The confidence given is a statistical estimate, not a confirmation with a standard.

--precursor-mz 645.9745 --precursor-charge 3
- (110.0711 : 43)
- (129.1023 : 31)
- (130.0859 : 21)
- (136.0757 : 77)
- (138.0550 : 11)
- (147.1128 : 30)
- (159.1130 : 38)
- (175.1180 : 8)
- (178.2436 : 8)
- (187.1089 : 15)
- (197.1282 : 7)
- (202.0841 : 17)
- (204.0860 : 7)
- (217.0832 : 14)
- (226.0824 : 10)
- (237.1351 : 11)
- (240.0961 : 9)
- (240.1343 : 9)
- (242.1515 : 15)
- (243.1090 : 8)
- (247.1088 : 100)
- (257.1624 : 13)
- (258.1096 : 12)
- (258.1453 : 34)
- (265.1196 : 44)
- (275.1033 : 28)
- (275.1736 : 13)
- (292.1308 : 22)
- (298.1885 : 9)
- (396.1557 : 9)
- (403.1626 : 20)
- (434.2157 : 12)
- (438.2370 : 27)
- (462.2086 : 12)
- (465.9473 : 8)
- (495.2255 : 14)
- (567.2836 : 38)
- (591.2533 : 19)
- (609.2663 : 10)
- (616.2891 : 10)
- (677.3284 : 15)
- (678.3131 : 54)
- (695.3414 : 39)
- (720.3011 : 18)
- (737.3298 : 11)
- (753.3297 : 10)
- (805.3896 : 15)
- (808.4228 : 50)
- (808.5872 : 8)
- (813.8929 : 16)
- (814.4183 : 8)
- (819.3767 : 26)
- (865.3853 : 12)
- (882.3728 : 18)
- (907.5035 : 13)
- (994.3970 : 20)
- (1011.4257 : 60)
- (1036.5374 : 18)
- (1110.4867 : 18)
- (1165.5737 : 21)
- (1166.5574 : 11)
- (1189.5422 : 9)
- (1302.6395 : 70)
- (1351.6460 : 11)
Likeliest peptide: EYQNVHEEVLQEYQK - almost certain
Formula: C85H126N22O30
Precursor mass error: +0.3 ppm
Matched intensity: 66%
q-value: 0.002
Source protein: RNA polymerase II elongation factor ELL2 (ELL2, O00472)
Residues: 585-599
Taxon: Homo sapiens
Neutral mass: 1934.902 Da
Order not fixed by the main ion series: E1-V5
Fragment assignments: 110.0711 (imm(H)), 129.1023 (y1-H2O), 130.0859 (y1-NH3), 136.0757 (imm(Y)), 147.1128 (y1), 237.1351 (int VH), 242.1515 (int LQ), 243.1090 (int QN), 257.1624 (y2-H2O), 258.1096 (int QE), 258.1453 (y2-NH3), 265.1196 (a2), 275.1033 (b2-H2O), 275.1736 (y2), 292.1308 (int YQ), 396.1557 (int HEE), 403.1626 (b3-H2O), 438.2370 (y3), 495.2255 (int VHEE), 567.2836 (y4), 677.3284 (y5-H2O), 678.3131 (y5-NH3), 695.3414 (y5), 753.3297 (b6-H2O), 808.4228 (y6), 813.8929 (y13-NH3 2+), 882.3728 (b7-H2O), 907.5035 (y7), 1011.4257 (b8-H2O), 1036.5374 (y8), 1110.4867 (b9-H2O), 1165.5737 (y9), 1302.6395 (y10), 1351.6460 (b11-H2O)

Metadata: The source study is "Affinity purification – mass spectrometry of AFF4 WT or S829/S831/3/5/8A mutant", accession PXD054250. The material is from Homo sapiens. Sample details: strain: HEK293T; material: cells; treatment: insulin; dose: 100 nM; time: 30 min; extract: anti-FLAG immunoprecipitation. The digesting enzyme was trypsin. Spectra were acquired on Orbitrap Fusion Lumos. These are deconvoluted peaks, so an ion of higher charge, the precursor included, can appear at its 1+ m/z.